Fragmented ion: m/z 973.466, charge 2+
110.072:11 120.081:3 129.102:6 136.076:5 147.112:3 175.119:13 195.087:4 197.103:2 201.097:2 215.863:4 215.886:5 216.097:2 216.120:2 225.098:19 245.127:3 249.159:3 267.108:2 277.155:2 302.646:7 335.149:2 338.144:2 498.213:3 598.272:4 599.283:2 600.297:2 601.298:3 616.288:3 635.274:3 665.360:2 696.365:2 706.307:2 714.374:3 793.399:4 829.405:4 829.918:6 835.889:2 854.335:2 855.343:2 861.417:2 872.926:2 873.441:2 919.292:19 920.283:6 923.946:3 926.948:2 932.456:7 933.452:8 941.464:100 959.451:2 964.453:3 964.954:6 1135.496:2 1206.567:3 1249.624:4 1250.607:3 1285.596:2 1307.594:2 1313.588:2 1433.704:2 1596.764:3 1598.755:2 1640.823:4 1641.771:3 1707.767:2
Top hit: YLTGGFTANTTLAHYC(+57.02)R [95%]
PTMs: carbamidomethylation on C16 | Monoisotopic mass: 1944.9152 Da | Share of listed intensity explained: 16% | Specificity: one end was not made by the enzyme
Peaks accounted for: 175.119 y1, 110.072 immonium H, 964.954 prec-NH3^2+, 136.076 immonium Y, 964.453 prec-H2O^2+, 1206.567 y10, 249.159 a2, 498.213 y3, 635.274 y4, 120.081 immonium F, 277.155 b2, 706.307 y5, 335.149 y2

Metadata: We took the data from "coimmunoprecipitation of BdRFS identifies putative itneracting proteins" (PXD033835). Organism(s): Brachypodium distachyon. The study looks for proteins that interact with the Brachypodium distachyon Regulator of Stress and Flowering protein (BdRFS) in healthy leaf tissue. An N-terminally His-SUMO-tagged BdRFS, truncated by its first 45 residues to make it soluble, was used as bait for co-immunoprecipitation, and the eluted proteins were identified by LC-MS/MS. Sample details: material: leaf; health: healthy; extract: co-immunoprecipitation eluate, in-gel trypsin digest. Proteins were cut into peptides with trypsin. The peptide ions were fragmented by HCD; the mass spectrometer was Q Exactive HF.